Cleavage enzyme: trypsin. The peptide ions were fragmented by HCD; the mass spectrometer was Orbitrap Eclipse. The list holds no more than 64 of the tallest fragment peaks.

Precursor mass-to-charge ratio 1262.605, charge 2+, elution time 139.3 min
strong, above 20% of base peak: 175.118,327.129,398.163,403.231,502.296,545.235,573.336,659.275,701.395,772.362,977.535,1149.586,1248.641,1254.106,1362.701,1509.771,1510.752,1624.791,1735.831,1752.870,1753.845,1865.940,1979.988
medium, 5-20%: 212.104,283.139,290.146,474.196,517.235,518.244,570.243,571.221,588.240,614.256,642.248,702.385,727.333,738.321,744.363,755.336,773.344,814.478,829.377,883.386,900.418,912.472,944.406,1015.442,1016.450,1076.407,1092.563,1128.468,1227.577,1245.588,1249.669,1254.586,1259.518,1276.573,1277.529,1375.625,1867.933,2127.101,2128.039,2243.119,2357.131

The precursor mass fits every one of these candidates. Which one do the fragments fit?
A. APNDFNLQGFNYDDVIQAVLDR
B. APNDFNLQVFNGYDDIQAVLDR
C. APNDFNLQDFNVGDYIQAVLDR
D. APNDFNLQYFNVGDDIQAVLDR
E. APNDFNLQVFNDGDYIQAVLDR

It's C: APNDFNLQDFNVGDYIQAVLDR. Number of matched b and y ions: 17 for A, 17 for B, 26 for C, 17 for D and 21 for E.

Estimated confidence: 99%
Peak labels: 175.118 = y1, 290.146 = y2, 403.231 = y3, 502.296 = y4, 573.336 = y5, 701.395 = y6, 814.478 = y7, 977.535 = y8, 1092.563 = y9, 1149.586 = y10, 1248.641 = y11, 1362.701 = y12, 1509.771 = y13, 1624.791 = y14, 1752.870 = y15, 1865.940 = y16, 1979.988 = y17, 283.139 = b3, 398.163 = b4, 545.235 = b5, 659.275 = b6, 772.362 = b7, 900.418 = b8, 1015.442 = b9, 1276.573 = b11, 1375.625 = b12, 1735.831 = y15-NH3, 642.248 = b6-NH3, 755.336 = b7-NH3, 883.386 = b8-NH3, 1259.518 = b11-NH3, 744.363 = a7, 1254.106 = prec-NH3 2+, 212.104 = internal PN, 327.129 = internal PND, 474.196 = internal PNDF, 588.240 = internal PNDFN, 1016.450 = b9 isotope